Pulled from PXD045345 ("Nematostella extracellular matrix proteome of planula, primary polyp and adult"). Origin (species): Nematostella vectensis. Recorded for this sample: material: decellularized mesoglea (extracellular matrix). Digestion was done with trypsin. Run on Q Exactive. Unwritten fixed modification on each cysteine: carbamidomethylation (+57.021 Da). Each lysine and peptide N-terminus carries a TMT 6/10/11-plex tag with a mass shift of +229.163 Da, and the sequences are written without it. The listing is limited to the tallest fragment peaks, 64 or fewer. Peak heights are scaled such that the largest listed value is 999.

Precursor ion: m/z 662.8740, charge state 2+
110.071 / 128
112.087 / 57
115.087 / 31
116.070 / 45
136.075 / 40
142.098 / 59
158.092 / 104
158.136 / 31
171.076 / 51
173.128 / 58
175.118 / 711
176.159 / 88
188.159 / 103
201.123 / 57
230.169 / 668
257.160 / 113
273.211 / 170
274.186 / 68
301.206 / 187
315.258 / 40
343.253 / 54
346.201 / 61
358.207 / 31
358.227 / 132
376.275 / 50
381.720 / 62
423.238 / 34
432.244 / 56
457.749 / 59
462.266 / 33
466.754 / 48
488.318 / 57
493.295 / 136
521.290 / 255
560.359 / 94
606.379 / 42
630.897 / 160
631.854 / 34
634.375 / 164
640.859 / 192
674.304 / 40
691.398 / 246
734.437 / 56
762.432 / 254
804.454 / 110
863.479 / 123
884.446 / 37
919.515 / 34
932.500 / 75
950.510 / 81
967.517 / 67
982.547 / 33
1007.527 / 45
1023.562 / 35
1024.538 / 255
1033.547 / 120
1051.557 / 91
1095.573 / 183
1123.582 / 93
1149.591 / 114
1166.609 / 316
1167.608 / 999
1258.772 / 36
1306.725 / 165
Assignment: AGYLGATSTVR
ID confidence: near certain
Modified residues: only the fixed ones
Theoretical neutral mass: 1323.7350 Da
Bonds covered: 10 of 10
Measured neutral mass: 1323.733 Da
Residues the ladder does not order: none
Fragment ions: imm(R-NH3) 112.087, imm(Y) 136.075, y1-NH3 158.092, int(TV-CO) 173.128, y1 175.118, int(TV) 201.123, whole tag 230.169, y2-NH3 257.160, a1 273.211, y2 274.186, b1 301.206, y3-NH3 358.207, b2 358.227, y4 462.266, a3 493.295, b3 521.290, a4 606.379, b4 634.375, b5 691.398, a6 734.437, b6 762.432, y8 804.454, b7 863.479, b8-H2O 932.500, b8 950.510, y9 967.517, a9 1023.562, y10 1024.538, b9-H2O 1033.547, b9 1051.557